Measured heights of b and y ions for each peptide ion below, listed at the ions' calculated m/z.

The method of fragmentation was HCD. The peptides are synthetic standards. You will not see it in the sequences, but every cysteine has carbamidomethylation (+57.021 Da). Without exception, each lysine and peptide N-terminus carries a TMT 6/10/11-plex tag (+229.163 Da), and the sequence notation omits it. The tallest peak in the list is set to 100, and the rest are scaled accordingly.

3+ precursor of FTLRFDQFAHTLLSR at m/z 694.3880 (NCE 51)
mass_to_charge=175.119 int=100 id=y1;
mass_to_charge=262.151 int=22 id=y2;
mass_to_charge=374.239 int=9 id=b4^2+;
mass_to_charge=375.235 int=12 id=y3;
mass_to_charge=377.239 int=53 id=b1;
mass_to_charge=478.286 int=66 id=b2;
mass_to_charge=488.319 int=18 id=y4;
mass_to_charge=505.287 int=72 id=b6^2+;
mass_to_charge=569.316 int=37 id=b7^2+;
mass_to_charge=589.367 int=20 id=y5;
mass_to_charge=591.370 int=25 id=b3;
mass_to_charge=642.851 int=19 id=b8^2+;
mass_to_charge=678.369 int=14 id=b9^2+;
mass_to_charge=726.426 int=9 id=y6;
mass_to_charge=797.463 int=6 id=y7;
mass_to_charge=1009.567 int=8 id=b6;
mass_to_charge=1072.590 int=5 id=y9

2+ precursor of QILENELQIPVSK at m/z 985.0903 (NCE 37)
mass_to_charge=358.229 int=43 id=b1;
mass_to_charge=376.276 int=14 id=y1;
mass_to_charge=463.308 int=27 id=y2;
mass_to_charge=471.313 int=33 id=b2;
mass_to_charge=562.376 int=3 id=y3;
mass_to_charge=584.397 int=21 id=b3;
mass_to_charge=659.429 int=100 id=y4;
mass_to_charge=713.440 int=21 id=b4;
mass_to_charge=772.513 int=14 id=y5;
mass_to_charge=827.482 int=13 id=b5;
mass_to_charge=900.572 int=5 id=y6;
mass_to_charge=956.525 int=28 id=b6;
mass_to_charge=1013.656 int=5 id=y7;
mass_to_charge=1069.609 int=19 id=b7;
mass_to_charge=1142.698 int=2 id=y8;
mass_to_charge=1197.668 int=28 id=b8;
mass_to_charge=1256.741 int=3 id=y9;
mass_to_charge=1310.752 int=11 id=b9;
mass_to_charge=1385.784 int=2 id=y10;
mass_to_charge=1498.868 int=2 id=y11

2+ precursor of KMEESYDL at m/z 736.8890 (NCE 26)
mass_to_charge=247.129 int=3 id=y2;
mass_to_charge=488.781 int=14 id=b4^2+;
mass_to_charge=532.297 int=16 id=b5^2+;
mass_to_charge=587.428 int=2 id=b1;
mass_to_charge=613.828 int=21 id=b6^2+;
mass_to_charge=671.342 int=100 id=b7^2+;
mass_to_charge=847.511 int=1 id=b3;
mass_to_charge=976.554 int=2 id=b4;
mass_to_charge=1063.586 int=2 id=b5

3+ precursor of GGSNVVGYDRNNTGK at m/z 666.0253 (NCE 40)
mass_to_charge=287.192 int=13 id=b1;
mass_to_charge=344.213 int=9 id=b2;
mass_to_charge=376.276 int=33 id=y1;
mass_to_charge=431.245 int=14 id=b3;
mass_to_charge=433.297 int=56 id=y2;
mass_to_charge=459.770 int=54 id=y6^2+;
mass_to_charge=517.283 int=18 id=y7^2+;
mass_to_charge=534.345 int=31 id=y3;
mass_to_charge=545.288 int=100 id=b4;
mass_to_charge=617.823 int=10 id=b10^2+;
mass_to_charge=627.325 int=14 id=y9^2+;
mass_to_charge=644.357 int=96 id=b5;
mass_to_charge=648.388 int=21 id=y4;
mass_to_charge=674.844 int=4 id=b11^2+;
mass_to_charge=676.860 int=10 id=y10^2+;
mass_to_charge=726.394 int=8 id=y11^2+;
mass_to_charge=731.865 int=4 id=b12^2+;
mass_to_charge=743.425 int=41 id=b6;
mass_to_charge=762.431 int=31 id=y5;
mass_to_charge=783.415 int=7 id=y12^2+;
mass_to_charge=800.446 int=34 id=b7;
mass_to_charge=810.900 int=4 id=b14^2+;
mass_to_charge=826.931 int=6 id=y13^2+;
mass_to_charge=855.442 int=8 id=y14^2+;
mass_to_charge=918.532 int=8 id=y6;
mass_to_charge=963.510 int=9 id=b8;
mass_to_charge=1078.537 int=26 id=b9;
mass_to_charge=1196.622 int=7 id=y8;
mass_to_charge=1253.644 int=11 id=y9;
mass_to_charge=1352.712 int=9 id=y10

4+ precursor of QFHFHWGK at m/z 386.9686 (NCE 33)
mass_to_charge=120.081 int=29 id=immonium F;
mass_to_charge=309.499 int=1 id=b5^3+;
mass_to_charge=321.682 int=18 id=b3^2+;
mass_to_charge=347.526 int=2 id=y6^3+;
mass_to_charge=358.229 int=35 id=b1;
mass_to_charge=371.526 int=3 id=b6^3+;
mass_to_charge=376.276 int=25 id=y1;
mass_to_charge=378.721 int=8 id=y4^2+;
mass_to_charge=390.533 int=1 id=b7^3+;
mass_to_charge=395.216 int=5 id=b4^2+;
mass_to_charge=433.297 int=100 id=y2;
mass_to_charge=452.256 int=3 id=y5^2+;
mass_to_charge=463.745 int=7 id=b5^2+;
mass_to_charge=505.297 int=24 id=b2;
mass_to_charge=520.785 int=4 id=y6^2+;
mass_to_charge=619.377 int=21 id=y3;
mass_to_charge=642.356 int=30 id=b3;
mass_to_charge=756.435 int=3 id=y4;
mass_to_charge=789.424 int=21 id=b4

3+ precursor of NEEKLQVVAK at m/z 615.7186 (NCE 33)
mass_to_charge=344.213 int=8 id=b1;
mass_to_charge=376.276 int=19 id=y1;
mass_to_charge=447.313 int=36 id=y2;
mass_to_charge=473.256 int=11 id=b2;
mass_to_charge=480.282 int=23 id=b4^2+;
mass_to_charge=536.824 int=37 id=b5^2+;
mass_to_charge=546.381 int=51 id=y3;
mass_to_charge=600.853 int=100 id=b6^2+;
mass_to_charge=602.298 int=13 id=b3;
mass_to_charge=622.429 int=30 id=y7^2+;
mass_to_charge=645.450 int=34 id=y4;
mass_to_charge=650.387 int=75 id=b7^2+;
mass_to_charge=686.950 int=20 id=y8^2+;
mass_to_charge=699.922 int=39 id=b8^2+;
mass_to_charge=735.440 int=14 id=b9^2+;
mass_to_charge=751.471 int=11 id=y9^2+;
mass_to_charge=773.508 int=15 id=y5;
mass_to_charge=886.592 int=5 id=y6

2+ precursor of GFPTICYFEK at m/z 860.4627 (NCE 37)
mass_to_charge=287.192 int=78 id=b1;
mass_to_charge=376.276 int=61 id=y1;
mass_to_charge=434.260 int=100 id=b2;
mass_to_charge=505.318 int=33 id=y2;
mass_to_charge=531.313 int=5 id=b3;
mass_to_charge=632.361 int=35 id=b4;
mass_to_charge=643.836 int=3 id=y8^2+;
mass_to_charge=652.387 int=38 id=y3;
mass_to_charge=745.445 int=25 id=b5;
mass_to_charge=815.450 int=29 id=y4;
mass_to_charge=905.475 int=23 id=b6;
mass_to_charge=975.481 int=46 id=y5;
mass_to_charge=1068.539 int=12 id=b7;
mass_to_charge=1088.565 int=14 id=y6;
mass_to_charge=1189.612 int=8 id=y7;
mass_to_charge=1215.607 int=8 id=b8;
mass_to_charge=1286.665 int=42 id=y8;
mass_to_charge=1344.650 int=8 id=b9;
mass_to_charge=1433.734 int=3 id=y9

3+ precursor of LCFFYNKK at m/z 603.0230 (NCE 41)
mass_to_charge=343.254 int=100 id=b1;
mass_to_charge=376.276 int=71 id=y1;
mass_to_charge=503.285 int=66 id=b2;
mass_to_charge=505.824 int=10 id=y4^2+;
mass_to_charge=579.358 int=8 id=y5^2+;
mass_to_charge=650.353 int=48 id=b3;
mass_to_charge=652.892 int=11 id=y6^2+;
mass_to_charge=732.907 int=67 id=y7^2+;
mass_to_charge=797.422 int=30 id=b4;
mass_to_charge=847.577 int=10 id=y3;
mass_to_charge=960.485 int=26 id=b5;
mass_to_charge=1010.640 int=13 id=y4;
mass_to_charge=1074.528 int=12 id=b6;
mass_to_charge=1157.708 int=8 id=y5